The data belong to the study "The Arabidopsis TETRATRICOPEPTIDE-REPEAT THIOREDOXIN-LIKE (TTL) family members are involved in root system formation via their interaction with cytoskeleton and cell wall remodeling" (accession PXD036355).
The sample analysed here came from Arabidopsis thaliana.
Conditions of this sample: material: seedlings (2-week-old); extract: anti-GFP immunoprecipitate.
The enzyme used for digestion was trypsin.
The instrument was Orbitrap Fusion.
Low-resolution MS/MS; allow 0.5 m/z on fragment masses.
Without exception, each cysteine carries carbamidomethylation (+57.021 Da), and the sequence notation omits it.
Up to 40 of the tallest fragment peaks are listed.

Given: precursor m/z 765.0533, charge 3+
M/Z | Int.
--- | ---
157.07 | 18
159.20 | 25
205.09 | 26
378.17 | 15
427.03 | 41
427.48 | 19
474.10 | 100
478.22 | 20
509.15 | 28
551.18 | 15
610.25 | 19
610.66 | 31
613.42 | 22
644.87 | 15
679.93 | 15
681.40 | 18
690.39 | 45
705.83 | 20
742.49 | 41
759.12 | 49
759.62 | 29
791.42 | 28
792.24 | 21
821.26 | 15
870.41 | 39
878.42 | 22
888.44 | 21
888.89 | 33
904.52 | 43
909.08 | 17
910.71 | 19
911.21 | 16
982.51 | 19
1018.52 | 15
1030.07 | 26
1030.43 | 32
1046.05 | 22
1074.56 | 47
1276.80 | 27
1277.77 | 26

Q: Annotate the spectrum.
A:
474.10 b_4
759.12 precursor-H2O^3+
1074.56 y_10
690.39 y_6
904.52 y_8
742.49 b_7
870.41 b_8
610.66 b_11^2+
791.42 y_7
509.15 b_9^2+ or y_9^2+
1276.80 y_12
1277.77 y_12 iso1
478.22 y_4
910.71 y_17^2+

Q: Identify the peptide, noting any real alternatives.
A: SRDDPNGKFSDGLITPDFLAK
Match confidence: 99%

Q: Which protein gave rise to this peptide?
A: GDSL esterase/lipase 22 (GLL22, Q1H583), residues 68 to 88 (other genes whose proteins hold it: 3).

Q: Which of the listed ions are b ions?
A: b4, b7, b8 and b11.